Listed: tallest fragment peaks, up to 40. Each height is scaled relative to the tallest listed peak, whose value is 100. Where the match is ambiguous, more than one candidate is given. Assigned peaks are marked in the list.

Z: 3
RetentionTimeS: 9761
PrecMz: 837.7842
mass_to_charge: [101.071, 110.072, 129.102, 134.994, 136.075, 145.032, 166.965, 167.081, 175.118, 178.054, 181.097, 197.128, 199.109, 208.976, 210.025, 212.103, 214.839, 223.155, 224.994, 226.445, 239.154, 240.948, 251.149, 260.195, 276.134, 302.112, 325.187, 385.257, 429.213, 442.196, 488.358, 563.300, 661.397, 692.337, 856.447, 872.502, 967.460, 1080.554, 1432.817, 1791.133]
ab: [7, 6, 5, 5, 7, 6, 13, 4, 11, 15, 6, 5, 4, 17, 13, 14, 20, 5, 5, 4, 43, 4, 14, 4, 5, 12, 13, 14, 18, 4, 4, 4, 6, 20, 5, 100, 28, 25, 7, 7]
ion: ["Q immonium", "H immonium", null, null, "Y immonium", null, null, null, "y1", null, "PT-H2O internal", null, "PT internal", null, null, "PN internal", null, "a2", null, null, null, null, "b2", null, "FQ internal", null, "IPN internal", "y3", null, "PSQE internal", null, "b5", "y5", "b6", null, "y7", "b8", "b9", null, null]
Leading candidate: HLPSQEFQIPTFTIPNLYPLR
Match probability: 0.90
Modified residues: none
Chemical formula: C119H179N29O31
Precursor error: -0.6 ppm
Peptide ends: one end was not made by the enzyme

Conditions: Protease: trypsin. Acquisition instrument: Q Exactive HF.